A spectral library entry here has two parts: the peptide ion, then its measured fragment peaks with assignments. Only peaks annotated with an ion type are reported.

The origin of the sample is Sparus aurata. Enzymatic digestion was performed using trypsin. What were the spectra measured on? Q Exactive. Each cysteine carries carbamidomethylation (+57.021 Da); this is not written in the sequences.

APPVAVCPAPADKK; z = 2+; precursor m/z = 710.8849
> 129.102	296 (y1-H2O)
> 141.102	999 (a2)
> 147.112	287 (y1)
> 169.097	801 (b2)
> 266.149	285 (b3)
> 268.165	226 (int. PVA)
> 275.207	263 (y2)
> 337.223	128 (a4)
> 365.218	301 (b4)
> 412.219	219 (int. PADK)
> 436.255	177 (b5)
> 535.320	154 (b6)
> 558.325	392 (y5)
> 626.838	215 (y12 2+)
> 675.364	386 (y13 2+)
> 675.869	481 (y13 2+ isotope)
> 726.412	578 (y7)
> 792.408	171 (b8)
> 886.442	229 (y8)
> 985.508	170 (y9)
> 1056.552	370 (y10)
> 1252.670	811 (y12)
Reliability: 0.99